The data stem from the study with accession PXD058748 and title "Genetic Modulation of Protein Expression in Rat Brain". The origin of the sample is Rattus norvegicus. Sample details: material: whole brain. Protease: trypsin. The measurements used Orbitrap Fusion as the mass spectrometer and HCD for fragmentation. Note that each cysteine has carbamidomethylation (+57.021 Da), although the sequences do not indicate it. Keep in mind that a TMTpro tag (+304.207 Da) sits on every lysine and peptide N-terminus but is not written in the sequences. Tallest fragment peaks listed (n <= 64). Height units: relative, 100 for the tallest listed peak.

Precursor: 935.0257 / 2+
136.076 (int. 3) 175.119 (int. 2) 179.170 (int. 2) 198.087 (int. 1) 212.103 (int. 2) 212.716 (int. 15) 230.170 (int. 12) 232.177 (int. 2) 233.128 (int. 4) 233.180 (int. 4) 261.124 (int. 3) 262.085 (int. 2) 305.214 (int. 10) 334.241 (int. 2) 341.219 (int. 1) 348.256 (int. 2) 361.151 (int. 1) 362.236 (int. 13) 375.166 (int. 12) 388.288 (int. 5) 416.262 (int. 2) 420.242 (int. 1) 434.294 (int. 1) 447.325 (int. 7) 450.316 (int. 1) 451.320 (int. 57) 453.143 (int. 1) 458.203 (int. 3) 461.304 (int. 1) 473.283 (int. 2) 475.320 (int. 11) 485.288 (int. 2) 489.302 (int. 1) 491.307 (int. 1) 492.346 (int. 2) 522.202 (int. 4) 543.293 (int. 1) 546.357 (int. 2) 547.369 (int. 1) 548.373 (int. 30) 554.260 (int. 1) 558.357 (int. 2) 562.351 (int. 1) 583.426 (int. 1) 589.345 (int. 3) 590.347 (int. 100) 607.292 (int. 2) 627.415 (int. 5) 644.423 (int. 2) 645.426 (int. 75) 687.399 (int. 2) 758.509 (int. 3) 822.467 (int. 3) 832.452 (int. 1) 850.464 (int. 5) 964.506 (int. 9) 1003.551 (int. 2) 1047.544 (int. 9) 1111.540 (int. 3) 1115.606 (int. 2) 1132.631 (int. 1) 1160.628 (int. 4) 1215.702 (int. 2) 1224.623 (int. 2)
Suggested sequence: GLDPYNM(ox)LPPK (99%)
Chemical formula: C73[13C]14H139N15[15N]4O23S
Monoisotopic mass: 1868.0363 Da
Explained intensity: 81%
Organism: Rattus norvegicus
Neutral mass: 1868.037 Da
What each peak is:
mz,ion
590.347,b3
645.426,y3
451.320,y1
548.373,y2
362.236,b1
375.166,internal PYN
475.320,b2
305.214,tag ion
964.506,b6
1047.544,b7-CH4SO
447.325,a2
850.464,b5
627.415,y3-H2O
1160.628,b8-CH4SO
233.128,internal PY-CO
522.202,internal PYNM(ox)
758.509,y4
822.467,a5
136.076,imm(Y)
261.124,internal PY
1111.540,b7
1215.702,y8-CH4SO
687.399,b4
262.085,internal NM(ox)
334.241,a1
1224.623,b8
832.452,b5-H2O
562.351,a3
434.294,y1-NH3